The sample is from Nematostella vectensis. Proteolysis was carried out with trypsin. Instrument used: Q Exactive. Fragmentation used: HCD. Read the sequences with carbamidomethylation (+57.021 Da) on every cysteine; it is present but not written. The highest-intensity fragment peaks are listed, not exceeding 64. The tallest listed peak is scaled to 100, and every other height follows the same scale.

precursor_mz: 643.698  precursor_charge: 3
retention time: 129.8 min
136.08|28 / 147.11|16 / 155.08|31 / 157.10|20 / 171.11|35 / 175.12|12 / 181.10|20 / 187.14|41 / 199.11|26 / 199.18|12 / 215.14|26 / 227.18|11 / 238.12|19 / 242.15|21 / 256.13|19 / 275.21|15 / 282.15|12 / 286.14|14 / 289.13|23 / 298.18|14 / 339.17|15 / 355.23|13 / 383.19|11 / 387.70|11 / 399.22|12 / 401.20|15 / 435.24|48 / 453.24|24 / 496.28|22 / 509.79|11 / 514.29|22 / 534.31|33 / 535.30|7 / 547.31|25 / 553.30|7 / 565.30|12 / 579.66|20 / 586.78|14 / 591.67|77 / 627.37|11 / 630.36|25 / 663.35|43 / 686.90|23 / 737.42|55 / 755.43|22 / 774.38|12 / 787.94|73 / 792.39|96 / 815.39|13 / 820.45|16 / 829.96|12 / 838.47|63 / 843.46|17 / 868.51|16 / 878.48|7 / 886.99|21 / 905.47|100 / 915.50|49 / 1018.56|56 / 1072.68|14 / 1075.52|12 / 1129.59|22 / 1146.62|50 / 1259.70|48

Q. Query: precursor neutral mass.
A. Result 1928.072 Da; calc: (m/z − 1.00728) × 3.

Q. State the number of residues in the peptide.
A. The peptide has 17 residues.

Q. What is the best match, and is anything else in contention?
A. VGPTTTILQILEEVCKK
Est. probability: 99%
Lower-ranked matches: none found

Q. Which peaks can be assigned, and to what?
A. {"147.11": "y1", "275.21": "y2", "435.24": "y3", "534.31": "y4", "663.35": "y5", "792.39": "y6", "905.47": "y7", "453.24": "y7^2+", "1018.56": "y8", "509.79": "y8^2+", "1146.62": "y9", "1259.70": "y10", "630.36": "y10^2+", "686.90": "y11^2+", "737.42": "y12^2+", "787.94": "y13^2+", "838.47": "y14^2+", "886.99": "y15^2+", "591.67": "y15^3+", "915.50": "y16^2+", "157.10": "b2", "774.38": "y6-H2O", "387.70": "y6-H2O^2+", "1129.59": "y9-NH3", "565.30": "y9-NH3^2+", "829.96": "y14-NH3^2+", "878.48": "y15-NH3^2+", "155.08": "int(GP)", "171.11": "int(PT-CO)", "181.10": "int(PT-H2O)", "187.14": "int(TI-CO)", "199.11": "int(PT)", "199.18": "int(IL-CO)", "215.14": "int(TI)", "227.18": "int(IL)", "238.12": "int(GPT-H2O)", "242.15": "int(LQ)", "256.13": "int(GPT)", "289.13": "int(CK)", "355.23": "int(ILQ)", "401.20": "int(PTTT)", "514.29": "int(PTTTI)", "627.37": "int(PTTTIL)"}